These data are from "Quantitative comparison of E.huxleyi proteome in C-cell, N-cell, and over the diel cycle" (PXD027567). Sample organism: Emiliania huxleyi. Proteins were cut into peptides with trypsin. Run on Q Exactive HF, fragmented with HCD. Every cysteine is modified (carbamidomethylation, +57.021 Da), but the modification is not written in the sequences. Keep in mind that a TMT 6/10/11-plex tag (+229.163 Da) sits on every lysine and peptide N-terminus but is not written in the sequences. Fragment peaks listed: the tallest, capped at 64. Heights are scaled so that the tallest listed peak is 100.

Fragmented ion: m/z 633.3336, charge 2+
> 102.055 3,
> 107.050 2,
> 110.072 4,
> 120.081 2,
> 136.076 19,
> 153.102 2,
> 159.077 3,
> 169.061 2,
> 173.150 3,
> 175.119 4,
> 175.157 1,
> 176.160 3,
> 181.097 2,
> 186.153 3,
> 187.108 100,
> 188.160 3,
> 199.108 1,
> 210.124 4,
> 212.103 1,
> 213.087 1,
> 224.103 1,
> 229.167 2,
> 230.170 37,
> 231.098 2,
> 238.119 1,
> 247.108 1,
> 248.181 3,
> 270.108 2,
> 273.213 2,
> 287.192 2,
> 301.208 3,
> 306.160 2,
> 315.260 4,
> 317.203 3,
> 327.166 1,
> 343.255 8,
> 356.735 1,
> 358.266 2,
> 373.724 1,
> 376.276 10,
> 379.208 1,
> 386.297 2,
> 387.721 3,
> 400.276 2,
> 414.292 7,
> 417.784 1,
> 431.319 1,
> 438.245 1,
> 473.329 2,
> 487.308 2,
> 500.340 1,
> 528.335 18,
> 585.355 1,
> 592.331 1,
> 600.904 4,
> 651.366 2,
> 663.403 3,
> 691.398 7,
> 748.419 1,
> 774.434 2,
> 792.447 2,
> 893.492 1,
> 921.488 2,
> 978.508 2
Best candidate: LANYTEGTPA, probability 0.99
Modified residues: only the fixed ones
Mass error: +1.9 ppm
Matched intensity: 71%
Bonds covered: 8 of 9
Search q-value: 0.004
Protein match: Photosystem I reaction center subunit III (psaF, Q4G3B9)
Termini: one end was not made by the enzyme
Order taken from the database: P9-A10
Peak annotations:
mz,ion
102.055,Imm-E
136.076,Imm-Y
159.077,internal-GT
181.097,internal-TP-H2O
187.108,y2
199.108,internal-TP
213.087,internal-TE-H2O
230.170,whole tag
231.098,internal-TE
315.260,a1
327.166,y4-H2O
343.255,b1
386.297,a2
414.292,b2
500.340,a3
528.335,b3
663.403,a4
691.398,b4
774.434,b5-H2O
792.447,b5
893.492,a6
921.488,b6
978.508,b7